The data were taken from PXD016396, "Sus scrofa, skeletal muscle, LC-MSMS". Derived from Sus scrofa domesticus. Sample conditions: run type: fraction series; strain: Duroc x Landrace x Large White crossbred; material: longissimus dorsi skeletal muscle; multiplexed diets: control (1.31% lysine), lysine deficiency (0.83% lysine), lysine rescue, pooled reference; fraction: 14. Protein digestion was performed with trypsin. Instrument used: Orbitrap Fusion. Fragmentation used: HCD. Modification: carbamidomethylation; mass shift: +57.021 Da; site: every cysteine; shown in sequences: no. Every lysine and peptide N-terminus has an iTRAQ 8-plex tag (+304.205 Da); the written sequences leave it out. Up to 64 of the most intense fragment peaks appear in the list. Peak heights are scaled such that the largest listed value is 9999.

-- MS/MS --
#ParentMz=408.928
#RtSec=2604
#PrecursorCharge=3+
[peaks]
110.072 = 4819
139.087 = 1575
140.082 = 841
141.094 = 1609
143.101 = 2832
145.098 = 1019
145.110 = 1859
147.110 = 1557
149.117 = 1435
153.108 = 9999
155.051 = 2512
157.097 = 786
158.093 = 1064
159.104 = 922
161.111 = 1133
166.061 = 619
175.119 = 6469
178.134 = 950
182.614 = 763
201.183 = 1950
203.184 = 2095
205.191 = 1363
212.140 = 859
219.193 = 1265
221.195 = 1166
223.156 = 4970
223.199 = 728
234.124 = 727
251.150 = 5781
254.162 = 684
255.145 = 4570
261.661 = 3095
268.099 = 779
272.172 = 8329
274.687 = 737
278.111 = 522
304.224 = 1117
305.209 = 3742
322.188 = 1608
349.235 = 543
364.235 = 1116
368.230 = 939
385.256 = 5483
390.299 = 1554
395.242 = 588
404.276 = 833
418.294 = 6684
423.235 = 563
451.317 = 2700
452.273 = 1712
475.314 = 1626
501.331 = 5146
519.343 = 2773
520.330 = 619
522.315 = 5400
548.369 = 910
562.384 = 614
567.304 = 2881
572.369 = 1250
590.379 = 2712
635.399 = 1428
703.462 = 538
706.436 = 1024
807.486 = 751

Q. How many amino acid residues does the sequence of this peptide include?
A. Number of residues: 8.

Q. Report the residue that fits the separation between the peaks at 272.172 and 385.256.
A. That is a gap of 113.084, so it matches leucine or isoleucine (L/I) (residue mass 113.084).

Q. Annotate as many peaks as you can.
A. imm(H) = 110.07; y1-NH3 = 158.09; y1 = 175.12; int(LH-CO) = 223.16; int(LH) = 251.15; y2-H2O = 254.16; y2-NH3 = 255.15; y4++ = 261.66; y2 = 272.17; int(ALH) = 322.19; int(LHL) = 364.24; y3-NH3 = 368.23; y3 = 385.26; a1 = 390.30; y7-H2O++ = 395.24; b1 = 418.29; int(TALH) = 423.24; b2-H2O = 501.33; b2 = 519.34; y4 = 522.32; a3 = 562.38; b3-H2O = 572.37; b3 = 590.38; y5 = 635.40; b4 = 703.46; y6 = 706.44; y7 = 807.49

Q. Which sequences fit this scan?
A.
1) ITALHLPR | 99%

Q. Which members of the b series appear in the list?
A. b1, b2, b3 and b4.

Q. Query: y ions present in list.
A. y1, y2, y3, y4, y5, y6 and y7.

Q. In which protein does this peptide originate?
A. Serpin domain-containing protein (A0A8D0PGG6), residues 351 to 358; number of other genes with the same peptide: 23.

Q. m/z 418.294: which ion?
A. Peak m/z 418.294 -> b1: the first residue (I), charge 1+.